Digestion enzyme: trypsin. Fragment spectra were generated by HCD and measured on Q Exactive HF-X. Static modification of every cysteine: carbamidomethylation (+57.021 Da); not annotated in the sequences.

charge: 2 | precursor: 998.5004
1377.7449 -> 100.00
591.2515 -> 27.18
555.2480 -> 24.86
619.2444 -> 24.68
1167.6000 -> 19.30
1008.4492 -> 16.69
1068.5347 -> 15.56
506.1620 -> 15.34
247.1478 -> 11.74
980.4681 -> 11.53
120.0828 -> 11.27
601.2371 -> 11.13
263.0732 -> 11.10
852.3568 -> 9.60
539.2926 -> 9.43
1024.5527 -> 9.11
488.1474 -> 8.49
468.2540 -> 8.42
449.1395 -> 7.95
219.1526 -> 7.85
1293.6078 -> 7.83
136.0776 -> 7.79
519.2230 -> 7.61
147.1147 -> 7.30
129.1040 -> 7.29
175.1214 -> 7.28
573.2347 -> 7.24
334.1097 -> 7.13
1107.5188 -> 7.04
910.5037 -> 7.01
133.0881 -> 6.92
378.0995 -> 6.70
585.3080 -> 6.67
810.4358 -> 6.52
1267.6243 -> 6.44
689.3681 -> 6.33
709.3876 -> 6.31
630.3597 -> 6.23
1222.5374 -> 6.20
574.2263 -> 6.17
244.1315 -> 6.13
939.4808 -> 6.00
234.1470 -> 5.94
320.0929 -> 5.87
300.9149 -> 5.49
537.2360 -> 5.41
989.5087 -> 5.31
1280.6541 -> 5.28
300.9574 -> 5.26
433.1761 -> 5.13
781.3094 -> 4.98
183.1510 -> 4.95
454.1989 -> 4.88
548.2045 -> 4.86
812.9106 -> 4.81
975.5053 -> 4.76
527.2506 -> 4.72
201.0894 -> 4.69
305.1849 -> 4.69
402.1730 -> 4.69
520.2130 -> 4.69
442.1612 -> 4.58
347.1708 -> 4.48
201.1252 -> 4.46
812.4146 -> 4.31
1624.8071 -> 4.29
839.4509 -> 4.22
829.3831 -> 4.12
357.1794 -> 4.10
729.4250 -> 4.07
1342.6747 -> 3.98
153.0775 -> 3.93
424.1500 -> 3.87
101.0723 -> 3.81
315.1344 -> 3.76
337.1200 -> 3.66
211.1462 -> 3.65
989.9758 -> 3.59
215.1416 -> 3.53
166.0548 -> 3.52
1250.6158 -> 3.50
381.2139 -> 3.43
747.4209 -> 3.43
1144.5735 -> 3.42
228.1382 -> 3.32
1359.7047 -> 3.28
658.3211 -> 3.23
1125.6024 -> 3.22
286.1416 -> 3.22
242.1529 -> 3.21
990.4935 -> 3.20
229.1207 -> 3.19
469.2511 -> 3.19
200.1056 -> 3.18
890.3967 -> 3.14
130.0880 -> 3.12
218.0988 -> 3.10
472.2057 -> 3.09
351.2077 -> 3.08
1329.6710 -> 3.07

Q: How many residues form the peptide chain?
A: 19 residues.

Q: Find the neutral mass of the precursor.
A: (m/z − 1.00728) × 2 = 1994.986 Da.

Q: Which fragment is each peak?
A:
129.1040,y(1)-H2O
130.0880,y(1)-NH3
136.0776,imm(Y)
147.1147,y(1)
234.1470,y(2)
242.1529,internal-GLA
286.1416,internal-DGL
305.1849,y(3)
320.0929,internal-M(+15.99)DG
334.1097,b(3)
378.0995,internal-DM(+15.99)D
433.1761,internal-M(+15.99)DGL
442.1612,b(5)-CH4SO
449.1395,b(4)
468.2540,y(4)
488.1474,b(5)-H2O
506.1620,b(5)
539.2926,y(5)
555.2480,b(6)-CH4SO
591.2515,a(6)
601.2371,b(6)-H2O
619.2444,b(6)
689.3681,y(13)(2+)
709.3876,y(7)
810.4358,y(8)
829.3831,b(8)
939.4808,y(9)
989.9758,precursor-NH3(2+)
1068.5347,y(10)
1167.6000,y(11)
1280.6541,y(12)
1359.7047,y(13)-H2O
1377.7449,y(13)

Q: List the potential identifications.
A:
  ADM(+15.99)DGLPIVEETGLAYASK [99%]

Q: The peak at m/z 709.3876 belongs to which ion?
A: m/z 709.3876 is identified as y(7), representing the last 7 residues (GLAYASK), charge 1+.

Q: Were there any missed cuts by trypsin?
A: Count: 0.

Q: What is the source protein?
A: N-acetyldiaminopimelate deacetylase (CNY62_08965, A0A1D2LED5, Brochothrix thermosphacta), residues 68 to 86 (not unique: other genes encoding it, 1).